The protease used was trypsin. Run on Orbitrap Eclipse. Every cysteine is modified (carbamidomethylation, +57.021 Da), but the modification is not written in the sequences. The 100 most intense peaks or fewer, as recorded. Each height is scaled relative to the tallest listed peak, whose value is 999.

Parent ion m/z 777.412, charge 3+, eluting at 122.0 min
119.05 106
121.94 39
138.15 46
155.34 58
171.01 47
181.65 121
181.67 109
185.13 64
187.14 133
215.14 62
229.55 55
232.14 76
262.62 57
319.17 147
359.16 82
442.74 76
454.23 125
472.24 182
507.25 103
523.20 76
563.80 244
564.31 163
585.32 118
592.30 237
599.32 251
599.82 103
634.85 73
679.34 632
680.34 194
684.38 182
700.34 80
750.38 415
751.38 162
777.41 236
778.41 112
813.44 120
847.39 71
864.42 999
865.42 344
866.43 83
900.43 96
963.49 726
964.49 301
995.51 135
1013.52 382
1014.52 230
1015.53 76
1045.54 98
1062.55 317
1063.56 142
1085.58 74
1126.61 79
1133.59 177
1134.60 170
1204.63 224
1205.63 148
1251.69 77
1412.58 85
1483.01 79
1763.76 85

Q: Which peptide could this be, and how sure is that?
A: ITADALVEAEIAAVVNASSSVSGR
Match confidence: near certain

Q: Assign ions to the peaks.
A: internal AL = 185.13, a2 = 187.14, b2 = 215.14, y2 = 232.14, y3 = 319.17, internal TADA = 359.16, b5-18 = 454.23, b5 = 472.24, b6 = 585.32, y6 = 592.30, y7 = 679.34, y7 iso1 = 680.34, y8 = 750.38, y8 iso1 = 751.38, parent^3 = 777.41, b8 = 813.44, y9-17 = 847.39, y9 = 864.42, y9 iso1 = 865.42, y9 iso2 = 866.43, y10 = 963.49, y10 iso1 = 964.49, b10-18 = 995.51, b10 = 1013.52, b10 iso1 = 1014.52, b10 iso2 = 1015.53, y11 = 1062.55, y11 iso1 = 1063.56, b11 = 1126.61, y12 = 1133.59, y13 = 1204.63, y13 iso1 = 1205.63